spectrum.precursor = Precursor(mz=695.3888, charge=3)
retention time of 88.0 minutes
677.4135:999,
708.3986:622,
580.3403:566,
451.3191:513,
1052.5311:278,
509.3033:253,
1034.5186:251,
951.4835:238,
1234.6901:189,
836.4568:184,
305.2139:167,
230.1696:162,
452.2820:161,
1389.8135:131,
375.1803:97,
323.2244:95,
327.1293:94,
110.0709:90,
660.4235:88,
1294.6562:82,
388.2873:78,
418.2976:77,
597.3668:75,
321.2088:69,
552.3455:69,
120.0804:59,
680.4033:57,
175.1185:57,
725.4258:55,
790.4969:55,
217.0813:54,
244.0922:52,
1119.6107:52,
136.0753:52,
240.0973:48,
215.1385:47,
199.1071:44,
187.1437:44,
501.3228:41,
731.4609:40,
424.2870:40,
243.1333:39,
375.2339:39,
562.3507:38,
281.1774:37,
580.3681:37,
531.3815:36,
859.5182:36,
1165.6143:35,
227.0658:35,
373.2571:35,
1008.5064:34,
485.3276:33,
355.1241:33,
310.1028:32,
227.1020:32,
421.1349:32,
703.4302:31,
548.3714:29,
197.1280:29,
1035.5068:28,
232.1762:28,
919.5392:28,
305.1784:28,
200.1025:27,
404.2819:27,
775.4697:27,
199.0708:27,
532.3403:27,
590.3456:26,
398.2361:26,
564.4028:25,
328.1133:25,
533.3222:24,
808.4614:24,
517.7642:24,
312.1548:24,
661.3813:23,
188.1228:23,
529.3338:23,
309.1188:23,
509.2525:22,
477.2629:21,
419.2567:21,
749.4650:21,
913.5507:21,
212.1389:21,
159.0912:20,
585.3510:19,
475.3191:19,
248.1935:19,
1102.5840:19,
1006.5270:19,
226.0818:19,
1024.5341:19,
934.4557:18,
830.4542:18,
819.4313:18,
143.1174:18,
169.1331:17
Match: [+304.2071]-FGAQQDTIEIPEK[+304.2071]
Confidence: 99%
Not ruled out: nothing close
Modified residues: a TMTpro tag on the N-terminus and a TMTpro tag on K13; Elemental formula: C81[13C]14H152N18[15N]4O29; Monoisotopic mass: 2083.1447 Da; Precursor error: -0.0 ppm; Matched intensity: 65%; Backbone bonds with an ion: 11 of 12; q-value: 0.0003; Source protein: DNA replication licensing factor MCM2 (Mcm2, P97310); Species: Mus musculus; Measured neutral mass: 2083.145 Da
Annotation: 120.0804 -> F immonium | 187.1437 -> TI-28 internal | 197.1280 -> TI-18 internal | 199.0708 -> DT-18 internal | 199.1071 -> PE-28 internal | 200.1025 -> AQ internal | 215.1385 -> TI internal | 217.0813 -> DT internal | 227.1020 -> PE internal | 243.1333 -> IE internal | 244.0922 -> QD internal | 305.2139 -> intact tag | 424.2870 -> a1 | 451.3191 -> y1 | 452.2820 -> b1 | 509.3033 -> b2 | 552.3455 -> a3 | 562.3507 -> y2-18 | 580.3403 -> b3 | 677.4135 -> y3 | 680.4033 -> a4 | 708.3986 -> b4 | 790.4969 -> y4 | 808.4614 -> a5 | 819.4313 -> b5-17 | 836.4568 -> b5 | 919.5392 -> y5 | 934.4557 -> b6-17 | 951.4835 -> b6 | 1024.5341 -> a7 | 1034.5186 -> b7-18 | 1035.5068 -> b7-17 | 1052.5311 -> b7 | 1165.6143 -> b8 | 1294.6562 -> b9

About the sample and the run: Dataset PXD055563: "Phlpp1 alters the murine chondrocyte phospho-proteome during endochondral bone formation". Sample origin: Mus musculus. Sample conditions: material: chondrocytes; extract: total protein (unenriched); fraction: 01. The digest was prepared with trypsin. For these measurements the instrument was Orbitrap Fusion Lumos.